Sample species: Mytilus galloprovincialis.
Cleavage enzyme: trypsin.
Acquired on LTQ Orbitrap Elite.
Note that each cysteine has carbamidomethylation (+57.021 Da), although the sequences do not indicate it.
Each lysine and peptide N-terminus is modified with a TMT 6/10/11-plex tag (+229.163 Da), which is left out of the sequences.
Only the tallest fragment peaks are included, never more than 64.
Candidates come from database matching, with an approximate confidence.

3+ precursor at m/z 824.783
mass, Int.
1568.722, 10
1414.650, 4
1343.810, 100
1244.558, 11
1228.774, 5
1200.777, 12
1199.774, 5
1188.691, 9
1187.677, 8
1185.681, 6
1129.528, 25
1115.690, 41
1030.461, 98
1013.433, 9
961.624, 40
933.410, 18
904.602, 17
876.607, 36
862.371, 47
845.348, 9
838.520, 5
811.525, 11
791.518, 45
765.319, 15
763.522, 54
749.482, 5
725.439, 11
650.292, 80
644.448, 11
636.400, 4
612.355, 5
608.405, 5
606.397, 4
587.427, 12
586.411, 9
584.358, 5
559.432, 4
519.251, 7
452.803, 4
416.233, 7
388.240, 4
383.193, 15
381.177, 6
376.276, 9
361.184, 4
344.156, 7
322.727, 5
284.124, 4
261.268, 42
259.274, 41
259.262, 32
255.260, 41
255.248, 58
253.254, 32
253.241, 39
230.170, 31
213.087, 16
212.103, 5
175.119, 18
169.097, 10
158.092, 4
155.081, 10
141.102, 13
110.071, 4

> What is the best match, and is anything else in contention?
KGFIGPGIDVPAPDMGTGER
Chance of being right: 99%
Could also be: -

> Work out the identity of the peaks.
int. PA-CO	141.102
int. GP	155.081
y1-NH3	158.092
int. PA	169.097
y1	175.119
int. GPG	212.103
int. PD	213.087
cleaved tag	230.170
int. APD	284.124
b2++	322.727
y3-NH3	344.156
y3	361.184
int. PAPD	381.177
int. PGID	383.193
b4++	452.803
y5	519.251
a1	559.432
b1	587.427
b2	644.448
y6	650.292
a3	763.522
y7	765.319
b3	791.518
y8-NH3	845.348
y8	862.371
a4	876.607
b4	904.602
y9	933.410
b5	961.624
y10-NH3	1013.433
y10	1030.461
b7	1115.690
y11	1129.528
a8	1200.777
b8	1228.774
y12	1244.558
b9	1343.810
y14	1414.650
y16	1568.722
Likely co-fragmented peptide: GEPVLIPQPIK (2+, m/z 825.02): y1 376.276, b2 416.233, y3 586.411, b4 612.355, b5 725.439, y5 811.525, b6 838.520